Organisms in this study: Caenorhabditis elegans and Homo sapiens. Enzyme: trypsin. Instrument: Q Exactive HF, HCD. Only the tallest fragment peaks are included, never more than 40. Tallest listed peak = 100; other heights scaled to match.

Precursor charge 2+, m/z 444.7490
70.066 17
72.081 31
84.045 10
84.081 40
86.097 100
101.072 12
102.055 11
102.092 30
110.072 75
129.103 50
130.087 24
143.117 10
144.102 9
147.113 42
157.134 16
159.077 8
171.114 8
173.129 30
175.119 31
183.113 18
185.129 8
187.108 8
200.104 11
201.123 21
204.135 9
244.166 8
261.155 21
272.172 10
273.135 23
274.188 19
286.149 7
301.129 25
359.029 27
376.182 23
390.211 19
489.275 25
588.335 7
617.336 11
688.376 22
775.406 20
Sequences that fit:
#1 LSAQVSQR: almost certain
PTMs: none; Mass error: +1.1 ppm; Bond coverage: 6 of 7; Species: Caenorhabditis elegans
Fragment annotation: imm(L/I) 86.097; imm(V) 72.081; y1 175.119; a2 173.129; y4 489.275; y6 688.376; b2 201.123; y7 775.406; y3 390.211; b2-H2O 183.113; imm(Q) 101.072; y5 617.336; imm(Q-NH3) 84.045; a3 244.166; y2-NH3 286.149